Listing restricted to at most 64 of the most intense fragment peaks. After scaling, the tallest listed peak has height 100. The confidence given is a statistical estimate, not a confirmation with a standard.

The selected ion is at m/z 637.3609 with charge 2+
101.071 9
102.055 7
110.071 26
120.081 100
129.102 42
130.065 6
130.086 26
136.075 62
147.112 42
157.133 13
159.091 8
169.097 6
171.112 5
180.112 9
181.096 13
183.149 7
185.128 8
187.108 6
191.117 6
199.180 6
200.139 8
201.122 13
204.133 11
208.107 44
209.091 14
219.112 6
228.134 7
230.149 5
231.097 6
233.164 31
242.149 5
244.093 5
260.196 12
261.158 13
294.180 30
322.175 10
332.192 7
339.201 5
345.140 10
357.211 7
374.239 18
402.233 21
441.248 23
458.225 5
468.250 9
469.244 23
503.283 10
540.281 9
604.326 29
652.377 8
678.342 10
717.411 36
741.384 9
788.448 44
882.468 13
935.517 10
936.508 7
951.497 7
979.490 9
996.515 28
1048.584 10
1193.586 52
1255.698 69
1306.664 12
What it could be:
1. QPLFALTENLK (confidence 99%)
Modifications: none
Elemental formula: C59H96N14O17
Precursor mass error: -0.4 ppm
Precursor neutral mass: 1272.707 Da
Peak labels:
101.071 9 a1
102.055 7 immonium E
110.071 26 ?
120.081 100 immonium F
129.102 42 y1-H2O
130.065 6 ?
130.086 26 y1-NH3
136.075 62 ?
147.112 42 y1
157.133 13 internal AL-CO
159.091 8 ?
169.097 6 ?
171.112 5 ?
180.112 9 ?
181.096 13 ?
183.149 7 ?
185.128 8 internal AL
187.108 6 ?
191.117 6 internal FA-CO
199.180 6 ?
200.139 8 internal NL-CO
201.122 13 ?
204.133 11 ?
208.107 44 b2-H2O
209.091 14 b2-NH3
219.112 6 internal FA
228.134 7 internal NL
230.149 5 ?
231.097 6 internal TE
233.164 31 internal LF-CO
242.149 5 ?
244.093 5 internal EN
260.196 12 y2
261.158 13 internal LF
294.180 30 ?
322.175 10 b3-NH3
332.192 7 ?
339.201 5 b3
345.140 10 internal TEN
357.211 7 y3-NH3
374.239 18 y3
402.233 21 ?
441.248 23 ?
458.225 5 internal LTEN
468.250 9 ?
469.244 23 b4-NH3
503.283 10 y4
540.281 9 b5-NH3
604.326 29 y5
652.377 8 b6-H2O
678.342 10 ?
717.411 36 y6
741.384 9 ?
788.448 44 y7
882.468 13 b8-H2O
935.517 10 y8
936.508 7 ?
951.497 7 ?
979.490 9 ?
996.515 28 b9-H2O
1048.584 10 ?
1193.586 52 ?
1255.698 69 ?
1306.664 12 ?

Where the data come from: Proteolysis was carried out with trypsin. The mass spectrometer was Q Exactive. Fragments with a clear isotope pattern were recalculated as singly charged ions.